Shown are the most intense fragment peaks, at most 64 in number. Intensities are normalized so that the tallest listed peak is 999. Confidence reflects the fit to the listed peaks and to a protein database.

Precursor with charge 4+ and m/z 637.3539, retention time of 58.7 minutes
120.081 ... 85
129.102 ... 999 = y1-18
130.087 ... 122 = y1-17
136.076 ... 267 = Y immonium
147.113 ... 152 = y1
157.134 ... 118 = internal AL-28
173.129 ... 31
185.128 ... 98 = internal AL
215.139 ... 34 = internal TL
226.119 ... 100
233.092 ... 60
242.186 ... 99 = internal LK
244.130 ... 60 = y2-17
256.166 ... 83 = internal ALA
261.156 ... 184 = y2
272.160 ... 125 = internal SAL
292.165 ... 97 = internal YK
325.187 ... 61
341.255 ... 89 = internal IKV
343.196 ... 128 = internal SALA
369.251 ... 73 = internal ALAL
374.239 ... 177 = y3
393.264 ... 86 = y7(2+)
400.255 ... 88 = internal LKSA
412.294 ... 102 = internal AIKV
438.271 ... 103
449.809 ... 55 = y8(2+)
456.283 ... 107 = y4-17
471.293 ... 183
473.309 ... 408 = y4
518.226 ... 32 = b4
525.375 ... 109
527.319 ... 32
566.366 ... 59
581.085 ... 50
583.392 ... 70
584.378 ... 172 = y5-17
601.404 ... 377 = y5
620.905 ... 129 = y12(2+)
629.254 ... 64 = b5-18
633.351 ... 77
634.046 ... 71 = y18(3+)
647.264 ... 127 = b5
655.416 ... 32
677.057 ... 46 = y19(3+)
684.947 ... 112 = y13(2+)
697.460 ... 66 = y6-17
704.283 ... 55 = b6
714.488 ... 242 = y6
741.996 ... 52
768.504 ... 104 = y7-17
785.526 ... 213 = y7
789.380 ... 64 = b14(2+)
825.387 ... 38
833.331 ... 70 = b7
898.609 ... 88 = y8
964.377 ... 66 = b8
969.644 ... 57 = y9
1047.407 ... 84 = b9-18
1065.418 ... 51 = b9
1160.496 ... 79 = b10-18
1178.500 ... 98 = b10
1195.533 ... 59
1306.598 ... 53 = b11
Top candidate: [Gln->pyro-Glu]-QDYKEGEMTLKSALALAIKVLNK
Reliability: 0.99
Chemical formula: C114H192N28O35S
Calculated monoisotopic mass: 2545.3826 Da
Share of listed intensity explained: 84%
Cleavages seen: 17 of 22
Protein: Proteasome subunit alpha type-4 (PSMA4, P25789)
Protein positions: 177-199
Organism: Homo sapiens
Observed mass: 2545.386 Da
Order taken from the database: Q1-K4, S12-L14

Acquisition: The sample was obtained from Homo sapiens. Protease: trypsin. The fragments were produced by HCD.